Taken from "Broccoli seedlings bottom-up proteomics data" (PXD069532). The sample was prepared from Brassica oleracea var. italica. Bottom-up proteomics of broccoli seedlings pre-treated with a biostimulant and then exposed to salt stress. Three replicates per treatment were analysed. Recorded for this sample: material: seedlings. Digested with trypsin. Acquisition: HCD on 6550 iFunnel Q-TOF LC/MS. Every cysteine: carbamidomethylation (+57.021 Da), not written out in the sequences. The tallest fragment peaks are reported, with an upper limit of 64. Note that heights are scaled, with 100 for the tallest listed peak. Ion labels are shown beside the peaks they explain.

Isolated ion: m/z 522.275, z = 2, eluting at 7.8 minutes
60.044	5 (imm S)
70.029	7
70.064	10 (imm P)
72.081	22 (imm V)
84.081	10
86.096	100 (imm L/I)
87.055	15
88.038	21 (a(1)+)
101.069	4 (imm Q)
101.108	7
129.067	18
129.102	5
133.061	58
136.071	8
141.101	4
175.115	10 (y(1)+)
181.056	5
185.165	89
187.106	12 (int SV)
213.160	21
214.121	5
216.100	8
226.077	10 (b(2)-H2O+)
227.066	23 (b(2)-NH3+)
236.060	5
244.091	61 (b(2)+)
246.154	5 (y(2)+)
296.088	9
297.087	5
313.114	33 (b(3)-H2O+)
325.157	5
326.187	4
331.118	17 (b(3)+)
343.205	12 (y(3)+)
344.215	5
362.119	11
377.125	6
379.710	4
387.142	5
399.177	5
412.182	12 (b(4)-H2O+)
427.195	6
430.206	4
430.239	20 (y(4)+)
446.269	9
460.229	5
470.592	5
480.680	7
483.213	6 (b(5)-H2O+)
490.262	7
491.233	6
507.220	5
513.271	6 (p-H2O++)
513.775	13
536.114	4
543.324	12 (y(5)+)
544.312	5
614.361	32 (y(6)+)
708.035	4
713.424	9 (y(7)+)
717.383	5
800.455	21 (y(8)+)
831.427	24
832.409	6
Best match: DQSVALSPAR, high, 99%
PTMs: none
Chemical formula: C43H74N14O16
Intensity explained: 51%
Bond coverage: 8 of 9
Neutral mass: 1042.535 Da
Residues the ladder does not order: D1-Q2